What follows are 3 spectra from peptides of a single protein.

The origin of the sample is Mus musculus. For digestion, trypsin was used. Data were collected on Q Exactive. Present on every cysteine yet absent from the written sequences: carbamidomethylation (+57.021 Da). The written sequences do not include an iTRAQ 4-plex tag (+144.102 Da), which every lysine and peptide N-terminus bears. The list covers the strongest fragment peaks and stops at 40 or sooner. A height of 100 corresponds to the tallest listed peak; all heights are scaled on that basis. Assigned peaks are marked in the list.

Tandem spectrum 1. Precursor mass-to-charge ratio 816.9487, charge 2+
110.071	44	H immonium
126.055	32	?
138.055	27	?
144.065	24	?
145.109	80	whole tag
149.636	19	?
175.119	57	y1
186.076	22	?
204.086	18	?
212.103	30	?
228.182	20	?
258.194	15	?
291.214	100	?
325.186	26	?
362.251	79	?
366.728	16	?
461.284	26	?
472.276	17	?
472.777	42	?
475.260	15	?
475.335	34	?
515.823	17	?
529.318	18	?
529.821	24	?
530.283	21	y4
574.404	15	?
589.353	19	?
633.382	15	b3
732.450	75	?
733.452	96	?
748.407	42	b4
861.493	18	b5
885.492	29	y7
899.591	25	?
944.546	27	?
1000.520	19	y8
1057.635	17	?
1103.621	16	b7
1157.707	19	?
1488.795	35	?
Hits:
1. TKDDIIEFAHR, confident, 99%

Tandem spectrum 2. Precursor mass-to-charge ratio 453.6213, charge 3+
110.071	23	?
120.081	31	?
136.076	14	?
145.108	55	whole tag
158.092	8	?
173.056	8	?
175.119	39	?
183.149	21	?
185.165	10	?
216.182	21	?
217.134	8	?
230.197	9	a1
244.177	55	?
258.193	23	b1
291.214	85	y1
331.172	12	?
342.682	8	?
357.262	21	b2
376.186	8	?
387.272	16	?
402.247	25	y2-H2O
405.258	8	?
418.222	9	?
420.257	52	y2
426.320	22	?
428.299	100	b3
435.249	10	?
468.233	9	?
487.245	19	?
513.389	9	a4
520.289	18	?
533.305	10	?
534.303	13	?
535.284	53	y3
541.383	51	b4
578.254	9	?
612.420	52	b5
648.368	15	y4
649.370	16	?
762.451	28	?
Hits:
1. LVAIAVIDEK, confident, 99%

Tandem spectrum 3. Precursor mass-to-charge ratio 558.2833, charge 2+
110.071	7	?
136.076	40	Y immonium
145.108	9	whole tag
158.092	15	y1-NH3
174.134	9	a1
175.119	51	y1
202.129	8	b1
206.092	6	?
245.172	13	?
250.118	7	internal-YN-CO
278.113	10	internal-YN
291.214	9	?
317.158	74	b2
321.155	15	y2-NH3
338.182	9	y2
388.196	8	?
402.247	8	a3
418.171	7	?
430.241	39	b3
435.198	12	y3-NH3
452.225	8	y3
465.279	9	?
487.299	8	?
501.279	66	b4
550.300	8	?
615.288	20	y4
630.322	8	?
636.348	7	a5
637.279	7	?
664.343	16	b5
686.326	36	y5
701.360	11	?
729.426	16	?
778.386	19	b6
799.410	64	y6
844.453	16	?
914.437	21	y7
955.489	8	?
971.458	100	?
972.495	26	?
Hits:
1. GDLAYNYR, confident, 99%

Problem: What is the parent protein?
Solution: Protein disulfide-isomerase TMX3 (Tmx3, Q8BXZ1).

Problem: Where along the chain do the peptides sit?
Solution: GDLAYNYR (110-117), TKDDIIEFAHR (121-131), LVAIAVIDEK (251-260).

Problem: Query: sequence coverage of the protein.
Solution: Coverage 6% (29/456 residues).